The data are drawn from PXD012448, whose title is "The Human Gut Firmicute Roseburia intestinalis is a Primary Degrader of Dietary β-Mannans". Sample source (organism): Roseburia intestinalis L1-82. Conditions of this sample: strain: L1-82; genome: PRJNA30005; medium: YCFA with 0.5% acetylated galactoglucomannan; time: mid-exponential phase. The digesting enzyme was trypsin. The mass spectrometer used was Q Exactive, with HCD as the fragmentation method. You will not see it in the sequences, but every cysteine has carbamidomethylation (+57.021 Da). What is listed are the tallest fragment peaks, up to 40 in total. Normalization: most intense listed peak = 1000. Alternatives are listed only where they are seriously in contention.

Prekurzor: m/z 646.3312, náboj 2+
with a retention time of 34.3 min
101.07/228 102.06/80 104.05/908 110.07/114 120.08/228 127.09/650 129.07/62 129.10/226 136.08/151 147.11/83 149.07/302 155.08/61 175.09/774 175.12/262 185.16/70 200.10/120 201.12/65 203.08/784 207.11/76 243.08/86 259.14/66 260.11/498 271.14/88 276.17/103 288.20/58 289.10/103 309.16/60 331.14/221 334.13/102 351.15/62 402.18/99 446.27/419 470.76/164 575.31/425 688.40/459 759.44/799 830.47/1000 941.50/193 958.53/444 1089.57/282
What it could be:
  AMMQAAIEGLTR [99%]
Share of listed intensity explained: 78%
Backbone bonds with an ion: 9 of 11
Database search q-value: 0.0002
From protein: Orotidine 5'-phosphate decarboxylase (pyrF, C7GD17)
Neutral mass: 1290.648 Da
Stretches of unproven order: A1-M2, G9-L10
Peak assignments: 830.47 y8, 104.05 imm. M, 759.44 y7, 203.08 b2, 175.09 a2, 260.11 int. MQ, 688.40 y6, 958.53 y9, 575.31 y5, 446.27 y4, 1089.57 y10, 175.12 y1, 101.07 imm. Q, 331.14 int. MQA, 941.50 y9-NH3, 470.76 y9-H2O++, 200.10 int. QA, 276.17 y2, 334.13 b3, 402.18 int. MQAA, 271.14 int. QAA, 102.06 imm. E, 259.14 y2-NH3